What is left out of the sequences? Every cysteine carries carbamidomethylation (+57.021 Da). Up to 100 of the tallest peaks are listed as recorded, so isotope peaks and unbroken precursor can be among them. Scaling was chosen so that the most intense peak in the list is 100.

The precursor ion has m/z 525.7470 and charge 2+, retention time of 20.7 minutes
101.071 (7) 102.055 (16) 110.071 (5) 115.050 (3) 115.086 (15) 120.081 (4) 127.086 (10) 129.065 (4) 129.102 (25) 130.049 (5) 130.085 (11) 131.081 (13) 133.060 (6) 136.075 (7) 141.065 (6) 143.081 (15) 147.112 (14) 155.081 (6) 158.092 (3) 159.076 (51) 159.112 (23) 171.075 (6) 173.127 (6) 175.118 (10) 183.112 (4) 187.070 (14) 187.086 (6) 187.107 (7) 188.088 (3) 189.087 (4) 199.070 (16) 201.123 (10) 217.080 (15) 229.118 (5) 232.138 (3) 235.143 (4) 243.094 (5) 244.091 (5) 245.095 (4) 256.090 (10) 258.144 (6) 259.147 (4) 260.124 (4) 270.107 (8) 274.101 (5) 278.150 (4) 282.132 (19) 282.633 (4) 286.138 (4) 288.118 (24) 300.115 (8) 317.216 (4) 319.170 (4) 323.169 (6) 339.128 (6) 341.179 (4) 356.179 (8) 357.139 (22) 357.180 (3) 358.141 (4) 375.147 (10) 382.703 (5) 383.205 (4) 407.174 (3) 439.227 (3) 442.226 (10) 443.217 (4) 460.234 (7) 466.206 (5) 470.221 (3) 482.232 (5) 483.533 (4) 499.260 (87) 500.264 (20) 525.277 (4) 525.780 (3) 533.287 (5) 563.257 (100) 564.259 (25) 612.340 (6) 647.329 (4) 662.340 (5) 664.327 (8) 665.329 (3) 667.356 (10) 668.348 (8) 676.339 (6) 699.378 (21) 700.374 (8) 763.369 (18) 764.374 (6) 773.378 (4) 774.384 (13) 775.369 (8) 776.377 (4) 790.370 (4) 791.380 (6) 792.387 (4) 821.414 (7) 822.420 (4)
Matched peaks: 175.118 -> y1 +R; 232.138 -> y2 +G; 319.170 -> y3 +S; 466.206 -> y4 +M[+15.9949]; 563.257 -> y5 +P; 282.132 -> y5++; 676.339 -> y6 +I; 763.369 -> y7 +S; 159.076 -> b2 +TG; 288.118 -> b3 +E; 375.147 -> b4 +S; 158.092 -> y1-NH3; 499.260 -> y5-CH4SO; 612.340 -> y6-CH4SO; 699.378 -> y7-CH4SO; 141.065 -> b2-H2O; 270.107 -> b3-H2O; 357.139 -> b4-H2O; 470.221 -> b5-H2O; 131.081 -> a2; 260.124 -> a3; 256.090 -> int GES-H2O; 274.101 -> int GES; 102.055 -> imm E; 282.633 -> y5++ 13C; 358.141 -> b4-H2O 13C; 500.264 -> y5-CH4SO 13C; 564.259 -> y5 13C; 764.374 -> y7 13C
Top hit: TGESIPM[+15.9949]SGR [99%]
Mods: oxidation on M7
Molecular formula: C41H71N13O17S
Theoretical neutral mass: 1049.4812 Da
Precursor mass error: -1.6 ppm
Matched intensity: 51%
Cleavages seen: 8 of 9
Observed mass: 1049.479 Da

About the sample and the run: Cleavage enzyme: trypsin. Acquired on Q Exactive with HCD.